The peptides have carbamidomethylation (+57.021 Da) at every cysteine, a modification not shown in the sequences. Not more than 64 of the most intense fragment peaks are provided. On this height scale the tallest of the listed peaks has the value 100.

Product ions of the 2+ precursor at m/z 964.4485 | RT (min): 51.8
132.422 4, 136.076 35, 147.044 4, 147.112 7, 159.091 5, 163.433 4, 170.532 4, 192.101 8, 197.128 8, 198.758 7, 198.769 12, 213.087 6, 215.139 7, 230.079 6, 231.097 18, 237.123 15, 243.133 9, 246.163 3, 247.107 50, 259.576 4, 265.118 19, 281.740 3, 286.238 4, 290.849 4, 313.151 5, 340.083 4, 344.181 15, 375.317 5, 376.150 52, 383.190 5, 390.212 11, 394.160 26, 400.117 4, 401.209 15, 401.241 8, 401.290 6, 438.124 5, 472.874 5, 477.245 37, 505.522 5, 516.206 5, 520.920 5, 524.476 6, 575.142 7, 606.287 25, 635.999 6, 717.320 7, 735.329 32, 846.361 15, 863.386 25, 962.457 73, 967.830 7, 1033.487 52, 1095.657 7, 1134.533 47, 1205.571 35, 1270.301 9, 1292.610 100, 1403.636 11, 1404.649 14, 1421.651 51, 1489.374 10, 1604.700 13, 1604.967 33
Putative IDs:
* YTELESATAVQEESGWK, probability 99%
Monoisotopic mass: 1926.8847 Da | Error: -1.2 ppm | Share of listed intensity explained: 76% | Cleavages seen: 14 of 16
Peak assignments: y12 1292.610; y8 962.457; y9 1033.487; b3-H2O 376.150; y13 1421.651; b2-H2O 247.107; y10 1134.533; y4 477.245; Y immonium 136.076; y11 1205.571; y6 735.329; b3 394.160; y7 863.386; y5 606.287; b2 265.118; int TE 231.097; a2 237.123; int TEL 344.181; y7-NH3 846.361; y13-H2O M+1 1404.649; y13-H2O 1403.636; y3 390.212; int EL 243.133; int EL-CO 215.139; y6-H2O 717.320; y1 147.112; int TE-H2O 213.087; W immonium 159.091

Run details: The sample was prepared from Schistosoma mansoni. Sample details: material: esophageal fragment of adult worm; time: adult, 45 days after mouse infection. For digestion, trypsin was used. Spectrometer: Q Exactive HF.